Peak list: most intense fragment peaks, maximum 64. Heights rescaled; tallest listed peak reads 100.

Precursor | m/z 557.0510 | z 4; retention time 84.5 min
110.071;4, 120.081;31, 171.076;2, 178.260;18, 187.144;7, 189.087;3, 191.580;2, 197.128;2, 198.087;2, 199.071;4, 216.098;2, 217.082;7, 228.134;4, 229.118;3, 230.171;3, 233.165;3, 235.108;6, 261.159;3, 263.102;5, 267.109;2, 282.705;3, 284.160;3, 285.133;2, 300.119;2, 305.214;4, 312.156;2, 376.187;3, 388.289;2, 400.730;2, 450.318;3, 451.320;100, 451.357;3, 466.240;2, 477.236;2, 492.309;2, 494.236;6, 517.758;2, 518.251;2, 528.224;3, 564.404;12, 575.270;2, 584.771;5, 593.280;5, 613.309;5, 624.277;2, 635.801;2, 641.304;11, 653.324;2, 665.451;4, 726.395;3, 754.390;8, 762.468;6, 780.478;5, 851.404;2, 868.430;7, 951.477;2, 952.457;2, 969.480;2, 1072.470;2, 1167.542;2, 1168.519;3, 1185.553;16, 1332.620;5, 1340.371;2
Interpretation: LNEHFLNTTDFLDTIK(tmtpro)
Conf.: 0.99
Modified residues: a TMTpro tag on K16
Elemental formula: C95[13C]7H158N22[15N]2O31
Monoisotopic mass: 2224.1700 Da
Error: +2.2 ppm
Share of listed intensity explained: 83%
Cleavages seen: 12 of 15
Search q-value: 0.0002
Source protein: Isocitrate dehydrogenase [NADP], mitochondrial (Idh2, P54071)
Location: 427-442
Ion assignments: 110.071 immonium H | 120.081 immonium F | 189.087 int. TD-CO | 198.087 int. NT-H2O | 199.071 int. TD-H2O | 216.098 int. NT | 217.082 int. TD | 228.134 b2 | 229.118 int. LD | 233.165 int. FL-CO | 235.108 int. DF-CO | 261.159 int. FL | 263.102 int. DF | 267.109 int. EH | 282.705 y2++ | 285.133 int. HF | 305.214 intact tag | 376.187 int. DFL | 451.320 y1 | 466.240 a4 | 477.236 int. TDFL | 494.236 b4 | 528.224 int. NEHF | 564.404 y2 | 584.771 b10-NH3++ | 593.280 b10++ | 613.309 a5 | 624.277 b5-NH3 | 641.304 b5 | 665.451 y3 | 726.395 a6 | 754.390 b6 | 762.468 y4-H2O | 780.478 y4 | 851.404 b7-NH3 | 868.430 b7 | 951.477 b8-H2O | 952.457 b8-NH3 | 969.480 b8 | 1167.542 b10-H2O | 1168.519 b10-NH3 | 1185.553 b10 | 1332.620 b11

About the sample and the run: Origin (species): Mus musculus. Experimental condition: material: heart. Digestion enzyme: trypsin. The instrument in this experiment was Orbitrap Fusion Lumos; ions were fragmented by HCD.